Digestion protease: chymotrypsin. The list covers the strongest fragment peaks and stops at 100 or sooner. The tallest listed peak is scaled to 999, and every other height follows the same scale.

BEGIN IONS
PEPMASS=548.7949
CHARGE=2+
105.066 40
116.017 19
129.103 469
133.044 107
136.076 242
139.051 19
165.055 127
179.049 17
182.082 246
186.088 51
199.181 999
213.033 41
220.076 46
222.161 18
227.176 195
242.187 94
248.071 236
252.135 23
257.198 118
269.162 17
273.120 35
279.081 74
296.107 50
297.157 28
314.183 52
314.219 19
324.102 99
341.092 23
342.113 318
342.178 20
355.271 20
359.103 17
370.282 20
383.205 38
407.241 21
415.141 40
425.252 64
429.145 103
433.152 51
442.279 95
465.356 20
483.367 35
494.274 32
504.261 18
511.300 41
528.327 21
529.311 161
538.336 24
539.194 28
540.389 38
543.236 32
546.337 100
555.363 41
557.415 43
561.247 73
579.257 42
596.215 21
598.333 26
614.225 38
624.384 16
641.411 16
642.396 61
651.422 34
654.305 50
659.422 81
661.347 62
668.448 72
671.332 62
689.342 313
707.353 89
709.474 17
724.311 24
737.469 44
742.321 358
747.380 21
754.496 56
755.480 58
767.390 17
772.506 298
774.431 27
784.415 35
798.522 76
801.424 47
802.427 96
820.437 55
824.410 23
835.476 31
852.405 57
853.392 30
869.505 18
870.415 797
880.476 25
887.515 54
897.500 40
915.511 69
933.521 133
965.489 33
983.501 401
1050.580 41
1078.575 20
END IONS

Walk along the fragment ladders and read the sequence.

Precursor m/z 548.7949, charge 2+, neutral mass 1095.575 Da.

y ladder, read from the C-terminal end, beginning with water plus a proton (19.018):
y1 182.082: +163.064 = Y
y2 342.113: +160.031 = C(+57.02)
y3 429.145: +87.032 = S
y5 614.225: +185.080 = a gap that may be A + N, or G + Q (this step gives no order)
y6 742.321: +128.096 = K
y7 870.415: +128.094 = K
y8 983.501: +113.086 = L/I
MH+ minus the last y ion: 113.08 = L/I

b series, N-terminal end first, starting from the mass of a proton (1.007):
b2 227.176: +226.169 = perhaps L/I + L/I
b3 355.271: +128.095 = K
b4 483.367: +128.096 = K
b5 540.389: +57.022 = G
b6 668.448: +128.059 = Q
b7 755.480: +87.032 = S
b8 915.511: +160.031 = C(+57.02)
Taking water and the last b ion from MH+ leaves 163.06 = Y

The peptide that matches is LLKKGQSC[+57.0215]Y, with a calculated mass of 1095.575 Da. Caveat: nothing in these steps tells L from I.

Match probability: 99%
Fragment matches:
199.181,a2
870.415,y7
983.501,y8
742.321,y6
342.113,y2
182.082,y1
136.076,immonium Y
248.071,internal-SC[+57.0215]
227.176,b2
257.198,internal-KK
133.044,immonium C(cam)
429.145,y3
324.102,y2-H2O
442.279,internal-KKGQ
242.187,b4^2+
668.448,b6
915.511,b8
755.480,b7
852.405,y7-H2O
887.515,a8
314.183,internal-KGQ
433.152,internal-GQSC[+57.0215]
186.088,internal-GQ
220.076,internal-SC[+57.0215]-CO
737.469,b7-H2O
897.500,b8-H2O
540.389,b5
614.225,y5
273.120,internal-GQS
483.367,b4
651.422,b6-NH3
965.489,y8-H2O
853.392,y7-NH3
539.194,y4-H2O
724.311,y6-H2O
596.215,y5-H2O
465.356,b4-H2O
370.282,internal-LKK
355.271,b3
314.219,internal-KKG